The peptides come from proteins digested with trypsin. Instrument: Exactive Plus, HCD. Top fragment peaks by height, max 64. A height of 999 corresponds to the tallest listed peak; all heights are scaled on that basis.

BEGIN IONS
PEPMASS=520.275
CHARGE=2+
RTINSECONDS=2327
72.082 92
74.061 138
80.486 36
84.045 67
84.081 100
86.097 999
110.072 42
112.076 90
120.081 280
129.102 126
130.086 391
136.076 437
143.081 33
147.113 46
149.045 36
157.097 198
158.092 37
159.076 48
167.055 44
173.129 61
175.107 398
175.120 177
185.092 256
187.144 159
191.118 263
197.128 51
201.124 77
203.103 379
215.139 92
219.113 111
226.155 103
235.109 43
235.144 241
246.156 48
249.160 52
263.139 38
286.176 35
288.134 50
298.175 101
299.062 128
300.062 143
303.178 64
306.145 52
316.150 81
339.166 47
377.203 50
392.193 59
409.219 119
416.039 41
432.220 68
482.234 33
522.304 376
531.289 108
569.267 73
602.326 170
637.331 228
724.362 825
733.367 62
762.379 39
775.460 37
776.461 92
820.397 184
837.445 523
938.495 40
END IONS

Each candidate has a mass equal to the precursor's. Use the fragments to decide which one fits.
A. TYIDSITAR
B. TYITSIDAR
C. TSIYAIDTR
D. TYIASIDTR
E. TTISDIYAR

Option E.

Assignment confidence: almost certain
Explained peaks: 74.061: a1; 86.097: Imm-L/I; 136.076: Imm-Y; 158.092: y1-NH3; 173.129: IS-CO internal; 175.107: a2; 175.120: y1; 185.092: b2-H2O; 187.144: TI-CO internal; 197.128: TI-H2O internal; 201.124: IS internal; 203.103: b2; 215.139: TI internal; 235.109: YA internal; 246.156: y2; 298.175: b3-H2O; 316.150: ISD internal; 392.193: y3-NH3; 409.219: y3; 522.304: y4; 637.331: y5; 724.362: y6; 837.445: y7; 938.495: y8